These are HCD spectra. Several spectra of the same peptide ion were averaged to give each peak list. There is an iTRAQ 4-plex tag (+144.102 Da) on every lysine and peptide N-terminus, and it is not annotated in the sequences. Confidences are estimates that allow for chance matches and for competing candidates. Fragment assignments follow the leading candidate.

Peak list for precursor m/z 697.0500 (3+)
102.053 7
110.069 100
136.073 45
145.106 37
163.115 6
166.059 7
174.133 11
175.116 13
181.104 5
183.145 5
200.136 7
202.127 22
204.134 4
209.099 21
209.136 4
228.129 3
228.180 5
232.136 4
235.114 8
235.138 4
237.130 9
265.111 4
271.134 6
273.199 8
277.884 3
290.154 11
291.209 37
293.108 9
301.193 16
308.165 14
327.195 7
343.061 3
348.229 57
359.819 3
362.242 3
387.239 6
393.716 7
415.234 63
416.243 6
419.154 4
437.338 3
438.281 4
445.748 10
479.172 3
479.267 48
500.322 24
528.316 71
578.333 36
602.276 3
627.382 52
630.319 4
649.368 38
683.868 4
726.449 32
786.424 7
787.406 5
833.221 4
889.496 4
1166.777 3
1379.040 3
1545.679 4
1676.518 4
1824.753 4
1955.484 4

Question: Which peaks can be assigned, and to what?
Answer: {"291.209": "y1", "348.229": "y2", "479.267": "y3", "578.333": "y4", "649.368": "y5", "786.424": "y6", "393.716": "y6++", "202.127": "b1", "301.193": "b2", "415.234": "b3", "528.316": "b4", "627.382": "b5", "726.449": "b6", "174.133": "a1", "273.199": "a2", "387.239": "a3", "500.322": "a4", "181.104": "int HA-CO", "200.136": "int NL-CO", "209.099": "int HA", "209.136": "int VH-CO", "228.129": "int NL", "237.130": "int VH", "265.111": "int YE-CO", "293.108": "int YE", "308.165": "int VHA", "327.195": "int VNL", "479.172": "int YEGE", "102.053": "E immonium", "110.069": "H immonium", "136.073": "Y immonium", "145.106": "whole tag", "416.243": "b3 iso1"}

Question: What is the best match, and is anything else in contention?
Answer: GVNLVVYEGEVHAVMGK [secure]